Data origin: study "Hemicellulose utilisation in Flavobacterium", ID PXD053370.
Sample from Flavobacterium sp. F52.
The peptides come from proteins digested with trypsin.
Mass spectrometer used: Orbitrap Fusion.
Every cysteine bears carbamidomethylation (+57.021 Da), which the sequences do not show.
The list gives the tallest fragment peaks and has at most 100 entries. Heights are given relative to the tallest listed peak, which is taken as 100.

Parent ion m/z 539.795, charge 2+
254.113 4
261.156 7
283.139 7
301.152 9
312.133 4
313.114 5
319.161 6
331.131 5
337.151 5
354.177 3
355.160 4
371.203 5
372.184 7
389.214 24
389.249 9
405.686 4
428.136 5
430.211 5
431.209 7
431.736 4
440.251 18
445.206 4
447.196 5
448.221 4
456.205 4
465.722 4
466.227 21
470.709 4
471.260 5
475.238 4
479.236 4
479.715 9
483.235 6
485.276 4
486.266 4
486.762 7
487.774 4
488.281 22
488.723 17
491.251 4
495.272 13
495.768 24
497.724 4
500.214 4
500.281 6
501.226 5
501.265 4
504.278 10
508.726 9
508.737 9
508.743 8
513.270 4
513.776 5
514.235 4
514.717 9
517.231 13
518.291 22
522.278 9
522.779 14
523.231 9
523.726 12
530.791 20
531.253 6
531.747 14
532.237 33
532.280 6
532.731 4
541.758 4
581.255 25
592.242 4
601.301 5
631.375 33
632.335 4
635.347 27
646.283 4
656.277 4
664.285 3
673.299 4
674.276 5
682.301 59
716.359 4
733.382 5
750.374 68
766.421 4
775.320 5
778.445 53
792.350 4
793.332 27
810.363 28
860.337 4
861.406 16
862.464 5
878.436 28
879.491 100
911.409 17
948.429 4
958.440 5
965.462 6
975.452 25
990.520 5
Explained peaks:
ion	m/z
b3-H2O	283.14
b3	301.15
internal ENK-H2O	354.18
internal ENK	372.18
y3	389.25
b4-H2O	430.21
y7-NH3++	431.74
y7++	440.25
b4	448.22
internal TFLE	491.25
y8-H2O++	495.27
y8-NH3++	495.77
y4-H2O	500.28
y4-NH3	501.27
y8++	504.28
y4	518.29
prec-H2O++	530.79
y5	631.38
y6	778.45
y7-NH3	862.46
y7	879.49
y8-NH3	990.52
Assignment: AQTFLENKK
Confidence in the match: almost certain
Mods: none
Theoretical neutral mass: 1077.5819 Da
Bonds covered: 6 of 8
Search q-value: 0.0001
Neutral mass: 1077.575 Da
Stretches of unproven order: N7-K9
Apparently also in the isolation window: NSQDFVQNK, charge 2, m/z 540.25; its peaks: y2 261.16, y3 389.21, y4 488.28, y5 635.35, y6 750.37, y7 878.44, y8 965.46